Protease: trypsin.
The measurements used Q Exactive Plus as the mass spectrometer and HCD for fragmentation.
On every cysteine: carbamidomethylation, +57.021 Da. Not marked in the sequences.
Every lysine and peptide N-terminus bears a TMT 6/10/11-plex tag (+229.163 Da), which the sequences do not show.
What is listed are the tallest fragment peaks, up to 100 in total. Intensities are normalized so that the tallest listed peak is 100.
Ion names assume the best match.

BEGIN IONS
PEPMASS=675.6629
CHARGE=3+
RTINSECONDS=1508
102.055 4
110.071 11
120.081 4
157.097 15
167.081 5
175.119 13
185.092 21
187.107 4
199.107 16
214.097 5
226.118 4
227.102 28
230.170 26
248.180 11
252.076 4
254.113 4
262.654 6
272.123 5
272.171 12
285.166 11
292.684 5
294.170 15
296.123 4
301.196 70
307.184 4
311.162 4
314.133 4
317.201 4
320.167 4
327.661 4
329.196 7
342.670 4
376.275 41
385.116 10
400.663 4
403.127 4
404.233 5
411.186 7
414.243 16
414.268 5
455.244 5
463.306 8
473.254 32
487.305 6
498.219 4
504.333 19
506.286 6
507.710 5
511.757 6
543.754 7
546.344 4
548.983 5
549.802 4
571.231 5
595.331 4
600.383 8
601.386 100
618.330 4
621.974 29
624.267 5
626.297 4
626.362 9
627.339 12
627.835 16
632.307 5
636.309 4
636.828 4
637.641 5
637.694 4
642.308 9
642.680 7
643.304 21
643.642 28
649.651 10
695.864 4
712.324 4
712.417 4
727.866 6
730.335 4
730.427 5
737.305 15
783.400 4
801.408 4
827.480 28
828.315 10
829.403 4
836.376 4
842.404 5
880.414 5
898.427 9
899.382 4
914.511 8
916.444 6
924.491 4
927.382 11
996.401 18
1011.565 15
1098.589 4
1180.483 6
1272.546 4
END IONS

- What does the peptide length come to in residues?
  It contains 14 residues.

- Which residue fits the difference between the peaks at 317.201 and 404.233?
  The difference is 87.032, which corresponds to serine (S), residue mass 87.032.

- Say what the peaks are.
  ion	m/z
y1	376.275
y2	504.333
y3	601.386
y3^2+	301.196
y4	730.427
y5	827.480
y5^2+	414.243
y6	914.511
y7	1011.565
y7^2+	506.286
y8	1098.589
y8^2+	549.802
b1	317.201
b2	404.233
b3	571.231
b5	828.315
b6	927.382
y2-17	487.305
y3-17^2+	292.684
y4-18	712.417
b3-98	473.254
b5-98	730.335
b6-98	829.403
b7-98	916.444
b7-18	996.401
b9-18	1180.483
a6	899.382
SP-28 internal	157.097
SP-18 internal	167.081
SP internal	185.092
VS internal	187.107
PE-28 internal	199.107
PQ internal	226.118
PE internal	227.102
SPS-18 internal	254.113
SPS internal	272.123
SPE-18 internal	296.123
SPE internal	314.133
PSPE internal	411.186
immonium E	102.055
tag ion	230.170

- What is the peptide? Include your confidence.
  SSS[+79.9663]PCVSPSPEPQK (firm, 98%)

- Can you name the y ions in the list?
  y1, y2, y3, y4, y5, y6, y7 and y8.

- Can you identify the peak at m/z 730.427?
  The peak at m/z 730.427 is the ion y4, which here means the last 4 residues (EPQK), charge 1+.

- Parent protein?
  HMG box transcription factor BBX isoform X1 (bbx, A0AC58GMY1), residues 761 to 774.